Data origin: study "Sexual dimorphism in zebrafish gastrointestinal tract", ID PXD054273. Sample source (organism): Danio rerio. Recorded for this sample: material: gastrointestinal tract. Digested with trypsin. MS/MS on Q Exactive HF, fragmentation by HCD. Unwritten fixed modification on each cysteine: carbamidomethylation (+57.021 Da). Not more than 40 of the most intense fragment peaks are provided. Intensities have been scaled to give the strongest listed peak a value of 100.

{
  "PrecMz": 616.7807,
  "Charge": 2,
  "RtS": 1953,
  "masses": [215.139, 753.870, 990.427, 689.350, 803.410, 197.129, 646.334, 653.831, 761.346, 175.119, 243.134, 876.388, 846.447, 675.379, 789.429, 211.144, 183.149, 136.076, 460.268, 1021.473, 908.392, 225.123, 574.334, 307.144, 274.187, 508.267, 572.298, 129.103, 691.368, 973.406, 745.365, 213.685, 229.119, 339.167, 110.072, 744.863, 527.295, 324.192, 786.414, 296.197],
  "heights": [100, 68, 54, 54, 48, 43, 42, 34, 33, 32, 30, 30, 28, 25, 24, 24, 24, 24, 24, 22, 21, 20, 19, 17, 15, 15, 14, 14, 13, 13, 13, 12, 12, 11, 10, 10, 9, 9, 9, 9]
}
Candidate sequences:
* ELNDDGEWVR (prob. 99%)
Modified residues: none; Chemical formula: C52H77N15O20; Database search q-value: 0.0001; Observed mass: 1231.547 Da; Stretches of unproven order: E1-L2, G6-E7
Peak annotations: y1 = 175.12, a2 = 215.14, b2-H2O = 225.12, b2 = 243.13, y2 = 274.19, b3-H2O = 339.17, y3 = 460.27, y5 = 646.33, y7 = 876.39, y8-NH3 = 973.41, y8 = 990.43